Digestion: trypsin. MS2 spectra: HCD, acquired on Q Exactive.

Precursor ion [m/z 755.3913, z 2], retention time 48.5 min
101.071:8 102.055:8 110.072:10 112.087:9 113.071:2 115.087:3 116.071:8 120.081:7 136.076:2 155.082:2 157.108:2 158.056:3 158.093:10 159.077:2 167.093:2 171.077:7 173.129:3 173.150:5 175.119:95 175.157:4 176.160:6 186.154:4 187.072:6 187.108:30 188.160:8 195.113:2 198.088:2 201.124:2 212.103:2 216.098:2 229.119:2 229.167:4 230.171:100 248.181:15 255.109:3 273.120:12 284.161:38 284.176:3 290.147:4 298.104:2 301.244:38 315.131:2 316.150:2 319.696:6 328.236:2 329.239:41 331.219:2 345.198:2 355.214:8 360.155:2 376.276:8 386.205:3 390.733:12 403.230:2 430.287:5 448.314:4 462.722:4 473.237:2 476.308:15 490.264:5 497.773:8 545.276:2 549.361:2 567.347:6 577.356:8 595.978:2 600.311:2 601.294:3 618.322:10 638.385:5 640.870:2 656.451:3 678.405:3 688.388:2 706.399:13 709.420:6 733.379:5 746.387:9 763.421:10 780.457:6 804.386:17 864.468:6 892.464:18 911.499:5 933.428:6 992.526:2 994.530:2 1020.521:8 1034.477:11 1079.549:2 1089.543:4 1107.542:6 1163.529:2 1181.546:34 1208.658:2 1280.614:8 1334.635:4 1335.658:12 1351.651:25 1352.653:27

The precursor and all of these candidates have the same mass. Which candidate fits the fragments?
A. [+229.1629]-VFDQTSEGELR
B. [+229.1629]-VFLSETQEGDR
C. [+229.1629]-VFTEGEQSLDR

Option C. Matches (b and y ions) = 6 for A, 7 for B and 17 for C.

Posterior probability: 0.99
Interpreted peaks: 175.119 y1 | 290.147 y2 | 403.230 y3 | 490.264 y4 | 618.322 y5 | 804.386 y7 | 933.428 y8 | 1034.477 y9 | 1181.546 y10 | 329.239 b1 | 476.308 b2 | 577.356 b3 | 706.399 b4 | 763.421 b5 | 892.464 b6 | 1020.521 b7 | 1335.658 b10 | 157.108 y1-18 | 158.093 y1-17 | 273.120 y2-17 | 386.205 y3-17 | 473.237 y4-17 | 600.311 y5-18 | 601.294 y5-17 | 1163.529 y10-18 | 688.388 b4-18 | 1089.543 b8-18 | 301.244 a1 | 448.314 a2 | 549.361 a3 | 678.405 a4 | 864.468 a6 | 992.526 a7 | 746.387 precursor-18^2 | 159.077 int EG-28 | 173.129 int SL-28 | 187.072 int EG | 198.088 int QS-18 | 201.124 int SL | 216.098 int QS | 229.119 int LD | 315.131 int GEQ | 316.150 int SLD | 101.071 imm. Q | 102.055 imm. E | 112.087 imm. R-17 | 120.081 imm. F | 230.171 cleaved tag